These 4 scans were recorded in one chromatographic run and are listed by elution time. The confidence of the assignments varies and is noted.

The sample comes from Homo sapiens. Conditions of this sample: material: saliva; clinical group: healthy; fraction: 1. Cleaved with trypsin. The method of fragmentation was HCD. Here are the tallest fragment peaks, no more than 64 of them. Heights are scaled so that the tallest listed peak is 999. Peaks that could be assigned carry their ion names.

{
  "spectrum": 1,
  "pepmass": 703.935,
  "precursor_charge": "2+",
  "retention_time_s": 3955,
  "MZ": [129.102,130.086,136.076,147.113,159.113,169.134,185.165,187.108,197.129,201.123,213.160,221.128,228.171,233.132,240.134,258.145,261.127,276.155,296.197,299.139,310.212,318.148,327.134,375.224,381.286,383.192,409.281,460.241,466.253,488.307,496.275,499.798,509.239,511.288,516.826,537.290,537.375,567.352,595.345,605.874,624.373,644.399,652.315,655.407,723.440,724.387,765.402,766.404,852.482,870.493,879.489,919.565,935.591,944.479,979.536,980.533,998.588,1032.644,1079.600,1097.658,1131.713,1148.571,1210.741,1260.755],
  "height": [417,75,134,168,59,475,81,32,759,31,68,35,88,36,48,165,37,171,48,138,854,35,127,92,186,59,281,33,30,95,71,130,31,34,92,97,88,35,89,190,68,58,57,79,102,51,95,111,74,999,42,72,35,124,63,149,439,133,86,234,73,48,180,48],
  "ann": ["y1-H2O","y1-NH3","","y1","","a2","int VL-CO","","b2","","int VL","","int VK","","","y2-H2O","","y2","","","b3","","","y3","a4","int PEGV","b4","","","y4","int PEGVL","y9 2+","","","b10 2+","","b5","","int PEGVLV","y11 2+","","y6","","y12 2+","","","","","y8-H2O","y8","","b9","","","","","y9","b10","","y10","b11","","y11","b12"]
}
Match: PVLVKPEGVLVEK
Probability: 0.99
Alternatives: none

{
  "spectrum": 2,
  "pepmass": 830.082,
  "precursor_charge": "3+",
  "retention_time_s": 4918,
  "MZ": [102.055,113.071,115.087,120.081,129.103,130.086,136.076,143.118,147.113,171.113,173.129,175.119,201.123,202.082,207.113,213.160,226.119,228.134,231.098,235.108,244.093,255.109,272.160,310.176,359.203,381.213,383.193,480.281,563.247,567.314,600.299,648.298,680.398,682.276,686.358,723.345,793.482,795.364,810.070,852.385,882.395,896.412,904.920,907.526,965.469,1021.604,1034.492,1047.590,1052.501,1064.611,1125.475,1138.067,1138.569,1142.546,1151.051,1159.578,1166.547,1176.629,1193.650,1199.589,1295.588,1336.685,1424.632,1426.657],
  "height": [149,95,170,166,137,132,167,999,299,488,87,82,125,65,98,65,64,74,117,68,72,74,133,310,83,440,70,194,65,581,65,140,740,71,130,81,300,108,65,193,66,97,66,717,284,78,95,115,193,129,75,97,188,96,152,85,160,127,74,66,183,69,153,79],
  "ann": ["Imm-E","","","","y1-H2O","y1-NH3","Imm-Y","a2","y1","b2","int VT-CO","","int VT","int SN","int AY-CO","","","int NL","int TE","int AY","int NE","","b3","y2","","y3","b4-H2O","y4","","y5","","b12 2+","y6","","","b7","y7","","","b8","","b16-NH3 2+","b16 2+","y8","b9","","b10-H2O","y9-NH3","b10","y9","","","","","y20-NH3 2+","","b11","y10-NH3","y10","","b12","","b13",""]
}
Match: AVTEQGHELSNEER[Deamidated]NLLSVAYK
Probability: 0.99
Alternatives: none

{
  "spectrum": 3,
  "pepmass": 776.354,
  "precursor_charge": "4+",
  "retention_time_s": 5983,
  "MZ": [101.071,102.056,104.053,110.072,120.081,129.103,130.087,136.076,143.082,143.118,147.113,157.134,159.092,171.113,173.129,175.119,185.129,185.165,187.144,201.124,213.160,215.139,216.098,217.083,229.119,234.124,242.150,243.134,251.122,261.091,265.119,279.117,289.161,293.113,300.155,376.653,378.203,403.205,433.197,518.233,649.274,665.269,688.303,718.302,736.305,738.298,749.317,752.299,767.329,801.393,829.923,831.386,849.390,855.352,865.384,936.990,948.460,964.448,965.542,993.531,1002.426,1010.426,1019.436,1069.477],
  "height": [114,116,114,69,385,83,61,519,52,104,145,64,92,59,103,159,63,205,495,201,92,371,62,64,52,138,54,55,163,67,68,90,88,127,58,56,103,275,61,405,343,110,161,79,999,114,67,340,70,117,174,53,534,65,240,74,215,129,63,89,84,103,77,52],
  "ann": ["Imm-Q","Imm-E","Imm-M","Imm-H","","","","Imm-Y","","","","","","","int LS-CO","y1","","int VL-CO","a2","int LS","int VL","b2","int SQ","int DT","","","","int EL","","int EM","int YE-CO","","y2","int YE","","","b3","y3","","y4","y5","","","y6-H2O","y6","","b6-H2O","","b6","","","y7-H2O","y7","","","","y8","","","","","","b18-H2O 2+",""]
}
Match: TLYEMELSQM[Oxidation]QSHASDTSVVLSMDNNR
Probability: 0.70
Alternatives: TLYEMELSQMQSHASDTSVVLSM[Oxidation]DNNR [0.20]

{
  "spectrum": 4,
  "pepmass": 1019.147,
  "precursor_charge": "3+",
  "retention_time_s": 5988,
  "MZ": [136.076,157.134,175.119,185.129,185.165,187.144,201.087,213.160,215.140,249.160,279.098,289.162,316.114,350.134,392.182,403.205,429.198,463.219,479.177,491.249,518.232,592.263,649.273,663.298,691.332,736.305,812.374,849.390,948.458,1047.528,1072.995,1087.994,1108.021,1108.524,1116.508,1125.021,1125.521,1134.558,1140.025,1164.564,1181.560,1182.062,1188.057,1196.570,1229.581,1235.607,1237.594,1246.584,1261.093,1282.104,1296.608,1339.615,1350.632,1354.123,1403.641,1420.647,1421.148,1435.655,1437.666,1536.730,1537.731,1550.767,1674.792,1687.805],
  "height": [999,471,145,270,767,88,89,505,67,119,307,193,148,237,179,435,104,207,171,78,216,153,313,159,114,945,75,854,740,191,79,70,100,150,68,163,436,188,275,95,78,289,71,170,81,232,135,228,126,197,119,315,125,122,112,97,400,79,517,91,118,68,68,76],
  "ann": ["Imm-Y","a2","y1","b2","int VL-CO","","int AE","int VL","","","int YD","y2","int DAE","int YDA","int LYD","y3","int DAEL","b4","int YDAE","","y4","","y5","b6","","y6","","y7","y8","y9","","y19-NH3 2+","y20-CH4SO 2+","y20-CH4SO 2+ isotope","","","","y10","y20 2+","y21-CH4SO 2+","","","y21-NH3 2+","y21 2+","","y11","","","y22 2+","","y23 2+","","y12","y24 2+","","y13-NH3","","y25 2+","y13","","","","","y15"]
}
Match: ALYDAELSQM[Oxidation]QTHISDTSVVLSMDNNR picked at isotope +1
Probability: 0.90
Alternatives: none